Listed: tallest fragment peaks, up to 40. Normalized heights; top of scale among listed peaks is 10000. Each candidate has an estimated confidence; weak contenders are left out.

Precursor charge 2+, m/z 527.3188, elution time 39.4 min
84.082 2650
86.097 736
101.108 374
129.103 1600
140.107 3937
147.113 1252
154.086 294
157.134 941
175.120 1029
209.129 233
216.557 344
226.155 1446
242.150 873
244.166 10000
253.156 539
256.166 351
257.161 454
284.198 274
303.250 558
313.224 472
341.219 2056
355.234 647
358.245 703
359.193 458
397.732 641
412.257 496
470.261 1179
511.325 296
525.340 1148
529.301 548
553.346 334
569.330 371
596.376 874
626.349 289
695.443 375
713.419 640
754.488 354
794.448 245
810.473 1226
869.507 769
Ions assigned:
- 147.113: y1 +K
- 244.166: y2 +P
- 359.193: y3 +D
- 529.301: y5 +AV
- 713.419: y6 +K[Propionyl]
- 869.507: y8 +GV
- 242.150: b2 +[Propionyl]-KG
- 341.219: b3 +V
- 525.340: b4 +K[Propionyl]
- 596.376: b5 +A
- 695.443: b6 +V
- 810.473: b7 +D
- 129.103: y1-H2O
- 226.155: y2-H2O
- 157.134: a1
- 313.224: a3
- 256.166: int. K[Propionyl]A
- 284.198: int. VK[Propionyl]
- 355.234: int. VK[Propionyl]A
- 412.257: int. GVK[Propionyl]A
- 470.261: int. K[Propionyl]AVD
- 84.082: immonium K-NH3
- 101.108: immonium K
Top candidate: [Propionyl]-KGVK[Propionyl]AVDPK, weak; else K[Propionyl]GVK[Propionyl]AVDPK, weak
Too few site-determining ions to place the modification firmly.
Observed mass: 1052.623 Da

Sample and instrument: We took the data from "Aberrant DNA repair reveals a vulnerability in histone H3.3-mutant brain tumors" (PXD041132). The sample derives from Homo sapiens. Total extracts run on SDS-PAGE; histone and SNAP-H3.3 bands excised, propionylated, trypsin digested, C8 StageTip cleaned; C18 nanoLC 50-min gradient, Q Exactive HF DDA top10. Experimental condition: strain: U2OS; material: cells (histone gel bands from total extract). The protease used was trypsin. Mass spectrometer: Q Exactive HF. Fragmentation method: HCD.